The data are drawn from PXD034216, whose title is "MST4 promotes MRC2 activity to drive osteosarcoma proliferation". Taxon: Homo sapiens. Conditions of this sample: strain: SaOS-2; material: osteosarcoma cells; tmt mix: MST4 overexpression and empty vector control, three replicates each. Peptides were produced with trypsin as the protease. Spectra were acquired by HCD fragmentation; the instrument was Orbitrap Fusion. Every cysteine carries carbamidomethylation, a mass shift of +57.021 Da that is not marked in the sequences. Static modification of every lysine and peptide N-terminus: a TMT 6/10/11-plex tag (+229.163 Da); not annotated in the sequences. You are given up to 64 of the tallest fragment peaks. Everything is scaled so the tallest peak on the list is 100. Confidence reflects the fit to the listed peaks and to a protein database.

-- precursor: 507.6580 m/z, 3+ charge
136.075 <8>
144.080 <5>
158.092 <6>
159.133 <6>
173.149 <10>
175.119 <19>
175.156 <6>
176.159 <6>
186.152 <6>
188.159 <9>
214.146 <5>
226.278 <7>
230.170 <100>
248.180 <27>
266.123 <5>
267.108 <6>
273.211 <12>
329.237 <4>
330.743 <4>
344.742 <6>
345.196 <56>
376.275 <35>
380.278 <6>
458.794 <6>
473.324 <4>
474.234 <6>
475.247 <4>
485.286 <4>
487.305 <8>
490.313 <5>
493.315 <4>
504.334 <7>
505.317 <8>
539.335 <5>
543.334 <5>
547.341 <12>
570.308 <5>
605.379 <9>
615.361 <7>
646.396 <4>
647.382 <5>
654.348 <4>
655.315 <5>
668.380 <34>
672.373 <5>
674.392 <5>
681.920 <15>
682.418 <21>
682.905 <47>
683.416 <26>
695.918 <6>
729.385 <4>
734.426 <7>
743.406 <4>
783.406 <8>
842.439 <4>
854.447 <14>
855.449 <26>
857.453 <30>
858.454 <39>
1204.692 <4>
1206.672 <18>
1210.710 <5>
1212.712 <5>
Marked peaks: 376.28 -> y1; 504.33 -> y2; 605.38 -> y3; 734.43 -> y4; 344.74 -> b2^2; 458.79 -> b4^2; 487.31 -> y2-17; 230.17 -> whole tag
Likeliest peptide: KTVETQK
Assignment confidence: 90%
Mods: only the fixed ones
Calculated monoisotopic mass: 1519.9542 Da
Precursor error: -1.4 ppm
Matched intensity: 22%
Backbone bonds with an ion: 5 of 6
Observed mass: 1519.952 Da
Residues the ladder does not order: K1-T2